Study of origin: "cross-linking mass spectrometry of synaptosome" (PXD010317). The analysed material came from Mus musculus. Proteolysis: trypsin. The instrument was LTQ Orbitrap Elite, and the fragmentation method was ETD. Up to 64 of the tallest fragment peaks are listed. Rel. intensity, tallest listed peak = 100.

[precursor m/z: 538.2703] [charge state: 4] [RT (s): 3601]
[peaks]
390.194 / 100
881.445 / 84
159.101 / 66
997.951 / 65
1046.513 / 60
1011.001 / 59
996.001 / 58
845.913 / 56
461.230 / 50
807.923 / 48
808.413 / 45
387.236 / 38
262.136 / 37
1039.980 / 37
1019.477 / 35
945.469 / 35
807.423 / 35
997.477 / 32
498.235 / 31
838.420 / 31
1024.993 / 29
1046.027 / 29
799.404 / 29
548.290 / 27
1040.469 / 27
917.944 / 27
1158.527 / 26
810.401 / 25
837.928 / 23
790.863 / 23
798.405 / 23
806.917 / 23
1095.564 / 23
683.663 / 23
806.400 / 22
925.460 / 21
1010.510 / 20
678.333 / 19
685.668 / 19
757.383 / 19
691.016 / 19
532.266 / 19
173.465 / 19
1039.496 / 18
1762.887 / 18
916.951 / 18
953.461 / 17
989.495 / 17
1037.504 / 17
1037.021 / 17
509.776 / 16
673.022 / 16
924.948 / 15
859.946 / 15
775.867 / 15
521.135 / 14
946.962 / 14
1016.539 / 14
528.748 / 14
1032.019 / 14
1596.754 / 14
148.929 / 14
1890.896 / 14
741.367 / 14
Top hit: GSKPC(cam)HIQAVDPSGPAAAAGMK
Probability: 0.85
Modified residues: carbamidomethylation on C5; Precursor error: +5.2 ppm; Backbone bonds with an ion: 10 of 21; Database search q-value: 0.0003
Fragment assignments: 262.136 (z2) | 387.236 (c4) | 390.194 (z4) | 461.230 (z5) | 528.748 (z12^2) | 532.266 (z6) | 548.290 (c10^2) | 757.383 (z9) | 810.401 (c16^2) | 845.913 (c17^2) | 881.445 (c18^2) | 916.951 (c19^2) | 925.460 (c8) | 945.469 (c20^2) | 1011.001 (c21^2) | 1095.564 (c10)